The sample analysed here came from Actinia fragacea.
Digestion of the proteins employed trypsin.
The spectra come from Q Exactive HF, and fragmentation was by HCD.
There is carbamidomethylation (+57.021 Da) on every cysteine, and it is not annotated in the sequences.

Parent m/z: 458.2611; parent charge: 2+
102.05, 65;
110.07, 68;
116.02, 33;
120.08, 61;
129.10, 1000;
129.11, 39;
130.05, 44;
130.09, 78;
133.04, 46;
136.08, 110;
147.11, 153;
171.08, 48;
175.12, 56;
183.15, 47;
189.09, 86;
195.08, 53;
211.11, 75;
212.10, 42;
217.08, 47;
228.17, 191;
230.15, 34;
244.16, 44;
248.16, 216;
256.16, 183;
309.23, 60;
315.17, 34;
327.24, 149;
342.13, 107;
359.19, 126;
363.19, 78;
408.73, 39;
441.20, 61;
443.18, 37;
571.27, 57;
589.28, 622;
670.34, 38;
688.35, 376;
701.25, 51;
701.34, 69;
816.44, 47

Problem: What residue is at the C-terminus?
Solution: K = lysine.

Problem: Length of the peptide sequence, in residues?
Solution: The peptide has 8 residues.

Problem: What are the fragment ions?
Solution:
* 147.11 = y1
* 248.16 = y2
* 363.19 = y3
* 589.28 = y5
* 688.35 = y6
* 816.44 = y7
* 408.73 = y7 2+
* 228.17 = b2
* 327.24 = b3
* 129.10 = y1-H2O
* 130.09 = y1-NH3
* 230.15 = y2-H2O
* 571.27 = y5-H2O
* 670.34 = y6-H2O
* 309.23 = b3-H2O
* 189.09 = DT-CO internal
* 217.08 = DT internal
* 342.13 = PED internal
* 441.20 = VPED internal
* 443.18 = PEDT internal
* 102.05 = E immonium

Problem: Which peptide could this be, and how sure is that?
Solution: VKVPEDTK
Probability: 99%
Lower-ranked matches: none

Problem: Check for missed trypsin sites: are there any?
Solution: The peptide has 1, after K2.

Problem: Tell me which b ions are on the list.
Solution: b2 and b3.

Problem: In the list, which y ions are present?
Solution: y1, y2, y3, y5, y6 and y7.

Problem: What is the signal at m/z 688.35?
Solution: Ion: y6. m/z: 688.35. Corresponds to the last 6 residues (VPEDTK), charge 1+.